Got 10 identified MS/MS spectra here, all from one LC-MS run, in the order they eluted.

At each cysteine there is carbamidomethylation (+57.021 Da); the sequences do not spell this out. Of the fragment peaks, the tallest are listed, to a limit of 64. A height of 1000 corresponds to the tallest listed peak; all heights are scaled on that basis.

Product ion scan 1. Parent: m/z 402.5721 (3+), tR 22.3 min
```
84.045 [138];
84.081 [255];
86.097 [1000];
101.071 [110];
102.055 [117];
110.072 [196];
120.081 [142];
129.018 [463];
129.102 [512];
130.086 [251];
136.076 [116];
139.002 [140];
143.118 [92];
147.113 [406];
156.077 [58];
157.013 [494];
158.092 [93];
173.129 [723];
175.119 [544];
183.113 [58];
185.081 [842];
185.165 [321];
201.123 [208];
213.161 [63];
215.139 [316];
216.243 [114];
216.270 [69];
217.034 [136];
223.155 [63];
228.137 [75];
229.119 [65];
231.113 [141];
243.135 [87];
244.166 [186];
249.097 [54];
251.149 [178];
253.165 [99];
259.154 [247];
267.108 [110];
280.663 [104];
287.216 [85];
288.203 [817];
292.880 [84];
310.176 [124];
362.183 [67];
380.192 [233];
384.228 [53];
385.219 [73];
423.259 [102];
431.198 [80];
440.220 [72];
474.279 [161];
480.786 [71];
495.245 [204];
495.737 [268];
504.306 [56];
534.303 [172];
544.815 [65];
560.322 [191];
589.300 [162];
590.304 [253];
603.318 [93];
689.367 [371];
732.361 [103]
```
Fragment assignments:
* 86.097 = imm L/I
* 129.102 = y1-H2O
* 147.113 = y1
* 84.081 = imm K-NH3
* 130.086 = y1-NH3
* 201.123 = a2
* 110.072 = imm H
* 244.166 = y2
* 84.045 = imm E-H2O
* 102.055 = imm E
* 101.071 = imm Q
* 480.786 = y9-NH3++
* 229.119 = b2
* 544.815 = y10-H2O++
Candidate: VEQVKIHAGPK - 90%
Bond coverage: 3 of 10
Source protein: Delta-1-pyrroline-5-carboxylate synthase (Aldh18a1, Q9Z110)
Order taken from the database: V1-E2, Q3-G9

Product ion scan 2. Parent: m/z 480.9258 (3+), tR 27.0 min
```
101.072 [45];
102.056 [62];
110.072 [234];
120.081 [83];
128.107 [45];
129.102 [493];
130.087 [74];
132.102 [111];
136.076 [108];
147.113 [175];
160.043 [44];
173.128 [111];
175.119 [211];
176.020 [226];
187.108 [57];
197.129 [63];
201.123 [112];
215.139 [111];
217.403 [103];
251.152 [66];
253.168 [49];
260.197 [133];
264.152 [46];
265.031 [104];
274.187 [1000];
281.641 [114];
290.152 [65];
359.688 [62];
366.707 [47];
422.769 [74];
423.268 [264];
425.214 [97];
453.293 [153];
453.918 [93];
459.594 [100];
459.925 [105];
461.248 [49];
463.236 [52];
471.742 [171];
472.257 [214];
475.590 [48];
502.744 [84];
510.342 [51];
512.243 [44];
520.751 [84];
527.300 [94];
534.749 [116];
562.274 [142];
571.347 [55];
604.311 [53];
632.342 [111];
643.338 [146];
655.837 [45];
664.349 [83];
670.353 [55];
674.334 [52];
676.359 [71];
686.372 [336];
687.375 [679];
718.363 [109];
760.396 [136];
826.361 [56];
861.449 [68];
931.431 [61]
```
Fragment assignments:
* 110.072 = imm H
* 260.197 = y2
* 534.749 = b8++
* 632.342 = y10-CH4SO++
* 132.102 = y1
* 459.925 = parent-CH4SO+++ isotope
* 459.594 = parent-CH4SO+++
* 527.300 = b4
* 664.349 = y10++
* 102.056 = imm E
* 931.431 = b7
* 674.334 = b5
* 510.342 = y4
* 253.168 = b2-NH3
* 264.152 = b4++
* 655.837 = y10-NH3++
* 101.072 = imm Q
Candidate: LREQM[Oxidation]EQHLKL - 90%
Bond coverage: 7 of 10
Source protein: Medium-chain acyl-CoA ligase ACSF2, mitochondrial (Acsf2, Q8VCW8)
Order taken from the database: R2-Q4, E6-Q7

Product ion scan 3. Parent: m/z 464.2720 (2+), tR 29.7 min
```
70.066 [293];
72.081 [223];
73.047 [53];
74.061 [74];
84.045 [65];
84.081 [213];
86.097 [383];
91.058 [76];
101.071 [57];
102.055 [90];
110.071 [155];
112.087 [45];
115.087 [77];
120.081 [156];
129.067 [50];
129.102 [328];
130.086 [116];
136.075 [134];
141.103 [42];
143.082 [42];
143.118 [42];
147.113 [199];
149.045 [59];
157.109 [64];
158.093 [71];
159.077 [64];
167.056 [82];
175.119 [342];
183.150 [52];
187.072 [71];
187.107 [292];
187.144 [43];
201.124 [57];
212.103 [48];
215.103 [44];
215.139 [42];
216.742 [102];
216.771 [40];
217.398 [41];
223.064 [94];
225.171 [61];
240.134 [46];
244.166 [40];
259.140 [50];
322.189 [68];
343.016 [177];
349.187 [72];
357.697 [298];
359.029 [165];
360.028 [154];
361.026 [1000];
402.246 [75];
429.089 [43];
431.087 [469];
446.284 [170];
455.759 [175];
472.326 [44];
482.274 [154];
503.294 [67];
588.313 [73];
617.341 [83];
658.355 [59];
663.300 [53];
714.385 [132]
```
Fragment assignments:
* 86.097 = imm L/I
* 175.119 = y1
* 70.066 = imm P
* 455.759 = parent-NH3++
* 482.274 = b4
* 74.061 = imm T
* 158.093 = y1-NH3
* 157.109 = y1-H2O
* 658.355 = y6
* 259.140 = y2-NH3
* 112.087 = imm R-NH3
Candidate: RLPDGLTR - 90%
Bond coverage: 3 of 7
Source protein: DNA replication licensing factor MCM5 (Mcm5, P49718)
Order taken from the database: R1-L2, P3-D4, G5-T7

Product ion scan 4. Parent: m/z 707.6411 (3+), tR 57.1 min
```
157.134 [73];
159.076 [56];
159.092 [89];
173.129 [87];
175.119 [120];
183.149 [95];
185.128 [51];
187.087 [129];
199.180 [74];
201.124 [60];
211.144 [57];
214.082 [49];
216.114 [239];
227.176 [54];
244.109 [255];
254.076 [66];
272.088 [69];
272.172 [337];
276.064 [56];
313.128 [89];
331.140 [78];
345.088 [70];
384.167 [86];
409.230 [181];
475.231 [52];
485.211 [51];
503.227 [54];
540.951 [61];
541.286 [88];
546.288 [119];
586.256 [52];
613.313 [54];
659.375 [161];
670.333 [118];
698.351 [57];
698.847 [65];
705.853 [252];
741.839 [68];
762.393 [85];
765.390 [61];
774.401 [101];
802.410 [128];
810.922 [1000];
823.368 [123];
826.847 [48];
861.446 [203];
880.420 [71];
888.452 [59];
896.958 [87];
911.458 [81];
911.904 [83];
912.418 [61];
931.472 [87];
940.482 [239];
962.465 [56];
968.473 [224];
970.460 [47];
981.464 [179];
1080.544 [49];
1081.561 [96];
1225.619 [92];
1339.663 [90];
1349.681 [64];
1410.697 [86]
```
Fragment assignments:
* 981.464 = y8
* 823.368 = y14++
* 175.119 = y1
* 880.420 = y7
* 345.088 = b3-H2O
* 741.839 = y13++
* 765.390 = y6
* 276.064 = b2
Candidate: DCSIYGEDTVTDEEGKFR - 90%
Bond coverage: 7 of 17
Source protein: BOS complex subunit NOMO1 (Nomo1, Q6GQT9)
Order taken from the database: D1-C2, S3-I4, G6-V10, E13-F17

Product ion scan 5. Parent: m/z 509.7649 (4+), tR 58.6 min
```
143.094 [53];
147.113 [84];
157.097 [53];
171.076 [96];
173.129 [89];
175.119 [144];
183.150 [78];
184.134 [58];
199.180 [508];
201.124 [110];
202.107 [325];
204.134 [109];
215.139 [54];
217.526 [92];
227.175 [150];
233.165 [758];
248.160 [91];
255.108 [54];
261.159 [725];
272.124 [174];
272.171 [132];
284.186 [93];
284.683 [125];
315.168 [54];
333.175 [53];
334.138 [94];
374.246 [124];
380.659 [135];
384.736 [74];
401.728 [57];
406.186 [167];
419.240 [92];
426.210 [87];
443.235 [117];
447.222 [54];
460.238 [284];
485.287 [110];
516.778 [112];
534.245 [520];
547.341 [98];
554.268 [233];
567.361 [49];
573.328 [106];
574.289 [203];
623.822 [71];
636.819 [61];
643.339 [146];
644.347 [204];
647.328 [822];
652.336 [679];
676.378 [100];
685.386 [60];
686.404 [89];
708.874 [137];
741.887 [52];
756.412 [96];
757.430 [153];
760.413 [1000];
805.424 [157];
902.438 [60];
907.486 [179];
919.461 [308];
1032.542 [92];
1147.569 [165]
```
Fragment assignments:
* 554.268 = b5
* 204.134 = y2
* 426.210 = b4
* 147.113 = y1
* 636.819 = y10++
* 255.108 = b2-NH3
* 315.168 = y3-H2O
* 333.175 = y3
* 741.887 = y12++
Candidate: DRPGQPLFHLEHYIEGK - 90%
Bond coverage: 6 of 16
Source protein: Eukaryotic elongation factor 2 kinase (Eef2k, O08796)
Order taken from the database: D1-G4, P6-L7, F8-I14
Apparently also in the isolation window: IIGVDINEEKFPR, 3+, precursor 510.62. Ions: y1 175.119, b2 227.175, y2 272.171, y3 419.240, y5 676.378, y6 805.424, y7 919.461, y8 1032.542, y9 1147.569

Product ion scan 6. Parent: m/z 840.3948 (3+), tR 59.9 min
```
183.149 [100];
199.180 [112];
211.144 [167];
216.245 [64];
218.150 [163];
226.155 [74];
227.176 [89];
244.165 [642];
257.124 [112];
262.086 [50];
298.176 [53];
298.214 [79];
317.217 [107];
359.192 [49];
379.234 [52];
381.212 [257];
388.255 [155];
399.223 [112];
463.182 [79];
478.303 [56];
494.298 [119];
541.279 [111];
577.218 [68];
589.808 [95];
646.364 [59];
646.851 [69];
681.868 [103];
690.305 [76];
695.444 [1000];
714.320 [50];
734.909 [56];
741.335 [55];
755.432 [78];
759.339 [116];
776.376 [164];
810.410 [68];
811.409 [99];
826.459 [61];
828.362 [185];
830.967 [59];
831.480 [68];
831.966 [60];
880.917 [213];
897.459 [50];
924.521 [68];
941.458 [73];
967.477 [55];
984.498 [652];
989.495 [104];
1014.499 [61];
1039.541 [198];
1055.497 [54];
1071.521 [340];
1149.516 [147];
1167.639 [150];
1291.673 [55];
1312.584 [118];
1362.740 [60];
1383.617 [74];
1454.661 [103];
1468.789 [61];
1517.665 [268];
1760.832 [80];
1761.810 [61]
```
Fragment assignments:
* 244.165 = y2
* 1071.521 = y10
* 880.917 = y16++
* 759.339 = b7
* 257.124 = b3
* 1760.832 = y16
* 463.182 = int. PSYD
* 690.305 = int. PSYDNI
* 226.155 = y2-H2O
* 810.410 = y7
* 1014.499 = y9
* 741.335 = b7-H2O
* 298.176 = int. IPS
* 359.192 = y3
Candidate: AGQQTCIPSYDNIGGFSQHVDPK - 90%
Bond coverage: 7 of 22
Source protein: Lactase/phlorizin hydrolase (Lct, F8VPT3)
Order taken from the database: A1-Q3, Q4-I7, P8-I13, G15-F16, S17-V20, P22-K23

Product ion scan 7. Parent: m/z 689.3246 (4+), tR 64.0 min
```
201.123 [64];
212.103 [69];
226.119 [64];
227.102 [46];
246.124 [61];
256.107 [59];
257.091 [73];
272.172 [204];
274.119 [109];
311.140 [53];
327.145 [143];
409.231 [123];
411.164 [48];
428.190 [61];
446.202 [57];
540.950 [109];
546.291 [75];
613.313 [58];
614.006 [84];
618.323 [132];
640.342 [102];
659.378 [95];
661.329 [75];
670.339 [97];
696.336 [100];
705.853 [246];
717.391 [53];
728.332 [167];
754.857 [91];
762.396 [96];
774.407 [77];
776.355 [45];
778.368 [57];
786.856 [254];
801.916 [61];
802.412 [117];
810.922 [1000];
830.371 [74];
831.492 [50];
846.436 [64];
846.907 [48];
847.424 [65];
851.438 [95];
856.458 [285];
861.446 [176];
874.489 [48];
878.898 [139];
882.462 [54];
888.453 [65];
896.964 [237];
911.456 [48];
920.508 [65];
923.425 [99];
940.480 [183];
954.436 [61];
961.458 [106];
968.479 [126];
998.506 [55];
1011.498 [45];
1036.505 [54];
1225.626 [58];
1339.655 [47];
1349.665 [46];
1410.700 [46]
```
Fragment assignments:
* 786.856 = y12++
* 878.898 = y14++
* 640.342 = b6
* 696.336 = b13-NH3++
* 923.425 = y7
* 851.438 = b8
* 754.857 = y12-CH4SO++
* 661.329 = y5
* 830.371 = y13++
* 998.506 = b9
* 1036.505 = y8
* 776.355 = y6
Candidate: ASQKPQPNFPSPEYM[Oxidation]IFDHEFTK - 90%
Bond coverage: 9 of 22
Source protein: General vesicular transport factor p115 (Uso1, Q9Z1Z0)
Order taken from the database: A1-Q6, P7-N8, P12-M15, H19-K23

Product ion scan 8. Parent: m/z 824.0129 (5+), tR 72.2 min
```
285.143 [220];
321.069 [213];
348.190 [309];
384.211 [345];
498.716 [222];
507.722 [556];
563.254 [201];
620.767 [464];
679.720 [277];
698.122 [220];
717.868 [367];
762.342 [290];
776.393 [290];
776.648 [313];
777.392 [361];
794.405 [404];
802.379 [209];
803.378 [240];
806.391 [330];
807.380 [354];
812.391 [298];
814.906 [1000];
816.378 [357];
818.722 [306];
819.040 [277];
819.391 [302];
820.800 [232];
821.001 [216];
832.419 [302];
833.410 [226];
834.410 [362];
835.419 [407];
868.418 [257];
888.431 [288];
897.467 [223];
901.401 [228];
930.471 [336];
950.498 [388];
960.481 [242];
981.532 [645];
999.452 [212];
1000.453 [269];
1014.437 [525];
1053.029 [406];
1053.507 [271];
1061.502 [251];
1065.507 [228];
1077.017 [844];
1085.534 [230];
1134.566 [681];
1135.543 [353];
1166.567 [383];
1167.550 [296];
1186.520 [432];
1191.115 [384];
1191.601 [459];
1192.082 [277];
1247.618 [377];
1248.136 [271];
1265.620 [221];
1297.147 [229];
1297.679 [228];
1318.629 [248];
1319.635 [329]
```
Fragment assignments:
* 1134.566 = y19++
* 507.722 = b9++
* 1014.437 = b9
* 620.767 = b11++
* 1053.029 = y18++
* 794.405 = y20+++
* 1191.115 = y20++
* 1247.618 = y21++
* 717.868 = y12-H2O++
* 762.342 = b14++
* 888.431 = y15++
* 868.418 = b16++
* 803.378 = b15-NH3++
* 1085.534 = b29+++
* 498.716 = b9-H2O++
Candidate: GDHRYPSSNPESPVVILYSEIGHEEFSNIHHQLISK - 90%
Bond coverage: 9 of 35
Source protein: UDP-glucose:glycoprotein glucosyltransferase 1 (Uggt1, Q6P5E4)
Order taken from the database: G1-N9, P10-E11, S12-V14, S19-I21, G22-I29, H30-K36

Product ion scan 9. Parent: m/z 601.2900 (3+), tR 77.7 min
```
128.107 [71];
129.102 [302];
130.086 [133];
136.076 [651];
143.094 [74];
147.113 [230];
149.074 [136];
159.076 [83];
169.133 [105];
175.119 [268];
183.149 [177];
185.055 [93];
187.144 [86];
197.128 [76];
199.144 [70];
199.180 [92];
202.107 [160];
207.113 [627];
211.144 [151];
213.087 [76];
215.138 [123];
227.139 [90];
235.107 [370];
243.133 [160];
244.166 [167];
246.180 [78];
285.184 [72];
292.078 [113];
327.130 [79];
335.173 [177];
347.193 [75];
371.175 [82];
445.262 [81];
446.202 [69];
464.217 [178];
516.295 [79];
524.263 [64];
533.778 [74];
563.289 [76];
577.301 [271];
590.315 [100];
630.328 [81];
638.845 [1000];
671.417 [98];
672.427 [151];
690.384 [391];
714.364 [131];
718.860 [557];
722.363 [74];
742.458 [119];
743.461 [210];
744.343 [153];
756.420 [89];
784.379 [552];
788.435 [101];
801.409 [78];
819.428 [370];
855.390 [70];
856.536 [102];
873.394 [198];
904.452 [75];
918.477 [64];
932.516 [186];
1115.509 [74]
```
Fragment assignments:
* 638.845 = y11++
* 136.076 = imm Y
* 207.113 = a2
* 718.860 = y12++
* 784.379 = y13++
* 235.107 = b2
* 175.119 = y1
* 590.315 = y10++
* 371.175 = int. CPL
* 630.328 = y11-NH3++
* 445.262 = y4
* 533.778 = y9++
* 918.477 = y8-NH3
Candidate: AYMCPLMTFIEGGRR - 99%
Bond coverage: 7 of 14
Source protein: SEC24 homolog C, COPII coat complex component (Sec24c, G3X972)
Order taken from the database: A1-Y2, M7-E11, G12-R14

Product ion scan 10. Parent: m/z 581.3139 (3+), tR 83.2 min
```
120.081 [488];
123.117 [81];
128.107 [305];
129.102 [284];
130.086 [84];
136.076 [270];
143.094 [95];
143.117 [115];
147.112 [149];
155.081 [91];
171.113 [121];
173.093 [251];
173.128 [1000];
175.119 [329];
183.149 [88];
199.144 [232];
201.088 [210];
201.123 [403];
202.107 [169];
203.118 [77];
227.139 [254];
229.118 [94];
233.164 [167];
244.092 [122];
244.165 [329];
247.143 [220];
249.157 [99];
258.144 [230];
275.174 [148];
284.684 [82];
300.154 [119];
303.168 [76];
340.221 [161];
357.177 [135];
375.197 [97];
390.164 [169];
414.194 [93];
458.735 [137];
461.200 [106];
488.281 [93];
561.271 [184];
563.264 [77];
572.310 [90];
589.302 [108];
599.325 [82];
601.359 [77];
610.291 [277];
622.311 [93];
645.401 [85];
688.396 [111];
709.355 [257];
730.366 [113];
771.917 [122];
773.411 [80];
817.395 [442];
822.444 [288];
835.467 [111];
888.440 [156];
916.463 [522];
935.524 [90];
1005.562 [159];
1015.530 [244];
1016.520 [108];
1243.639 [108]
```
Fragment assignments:
* 173.128 = a2
* 916.463 = y8
* 817.395 = y7
* 201.123 = b2
* 175.119 = y1
* 1015.530 = y9
* 258.144 = b3
* 458.735 = y8++
* 357.177 = y6-NH3++
* 730.366 = y6
* 1243.639 = y11
* 414.194 = int. GLQD
* 599.325 = y5
Candidate: SLGLQDLVVSMTHSVR - 99%
Bond coverage: 9 of 15
Source protein: ISEC1 protein, intestinal secretory cell protein 1 (Cd200l1, A0A077K8V5)
Order taken from the database: S1-L2, L4-Q5, D6-L7, T12-V15

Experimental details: This one is from Mus musculus. Conditions of this sample: strain: C57BL/6; material: jejunum enterocytes. The digestion used trypsin. Peptide fragmentation: HCD.